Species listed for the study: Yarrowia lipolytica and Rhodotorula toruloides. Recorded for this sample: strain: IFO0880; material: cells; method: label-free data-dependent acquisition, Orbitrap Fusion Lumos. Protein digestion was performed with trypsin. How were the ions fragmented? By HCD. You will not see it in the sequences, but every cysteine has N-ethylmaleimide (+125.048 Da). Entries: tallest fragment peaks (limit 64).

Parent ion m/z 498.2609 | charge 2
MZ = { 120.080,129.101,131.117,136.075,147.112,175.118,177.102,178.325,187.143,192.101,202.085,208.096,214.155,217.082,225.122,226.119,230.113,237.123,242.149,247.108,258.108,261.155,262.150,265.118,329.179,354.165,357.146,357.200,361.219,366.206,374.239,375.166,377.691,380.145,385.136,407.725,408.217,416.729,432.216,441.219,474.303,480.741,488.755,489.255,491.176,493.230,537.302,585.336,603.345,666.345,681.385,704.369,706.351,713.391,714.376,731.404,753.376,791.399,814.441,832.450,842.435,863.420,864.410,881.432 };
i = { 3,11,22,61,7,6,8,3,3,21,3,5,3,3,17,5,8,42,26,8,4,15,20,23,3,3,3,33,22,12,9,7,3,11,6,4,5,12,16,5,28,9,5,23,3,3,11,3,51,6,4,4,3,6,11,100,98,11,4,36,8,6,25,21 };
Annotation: y1+ at 175.118, y2+ at 262.150, y3+ at 361.219, y4+ at 474.303, y5+ at 603.345, y6+ at 731.404, y6++ at 366.206, y7+ at 832.450, y7++ at 416.729, b2+ at 265.118, y5-H2O+ at 585.336, y6-H2O+ at 713.391, y6-NH3+ at 714.376, y6-H2O++ at 357.200, y7-H2O+ at 814.441, y7-H2O++ at 407.725, y7-NH3++ at 408.217, b2-H2O+ at 247.108, b3-H2O+ at 375.166, a2+ at 237.123, p-H2O++ at 489.255, int(TQ) at 230.113, int(QQ(+0.98)) at 258.108, imm Y at 136.075
Suggested sequence: YTQQ(+0.98)LVSR [0.99]
Molecular formula: C43H70N12O15
Precursor neutral mass: 994.507 Da
Stretches of unproven order: none